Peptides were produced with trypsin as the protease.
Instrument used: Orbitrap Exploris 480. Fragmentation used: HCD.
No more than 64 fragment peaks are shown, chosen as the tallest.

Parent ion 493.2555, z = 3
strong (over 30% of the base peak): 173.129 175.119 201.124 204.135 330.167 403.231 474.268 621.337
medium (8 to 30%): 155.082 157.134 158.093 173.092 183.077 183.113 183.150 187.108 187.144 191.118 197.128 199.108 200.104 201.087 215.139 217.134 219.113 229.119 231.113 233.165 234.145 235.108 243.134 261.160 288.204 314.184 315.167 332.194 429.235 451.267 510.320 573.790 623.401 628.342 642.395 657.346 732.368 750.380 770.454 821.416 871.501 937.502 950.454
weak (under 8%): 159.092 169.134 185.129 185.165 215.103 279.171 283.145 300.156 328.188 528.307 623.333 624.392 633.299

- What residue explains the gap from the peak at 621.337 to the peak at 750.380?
  gap=129.043; residue=glutamate (E); residue mass=129.043

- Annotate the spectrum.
  a2 = 173.129; b2 = 201.124; y5 = 474.268; y6 = 621.337; y4 = 403.231; b3 = 330.167; y2 = 204.135; int(EV) = 229.119; b4 = 429.235; y3 = 332.194; y3-17 = 315.167; y7 = 750.380; y8 = 821.416; y3-18 = 314.184; int(EA) = 201.087; int(LE-28) = 215.139; b2-18 = 183.113; int(FA) = 219.113; int(EA-28) = 173.092; int(FA-28) = 191.118; y9 = 950.454; int(LE) = 243.134; y7-18 = 732.368; int(AQ) = 200.104; int(EA-18) = 183.077; y2-17 = 187.108; b6 = 657.346; int(VEA) = 300.156; int(EVV) = 328.188; b5 = 528.307

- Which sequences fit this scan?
  SLEVVEAEFAAQGK
Match probability: 0.99

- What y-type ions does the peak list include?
  y2, y3, y4, y5, y6, y7, y8 and y9.

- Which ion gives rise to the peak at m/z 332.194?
  You are looking at y3 at m/z 332.194, which corresponds to the last 3 residues (QGK), charge 1+.

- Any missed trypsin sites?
  No missed cleavages.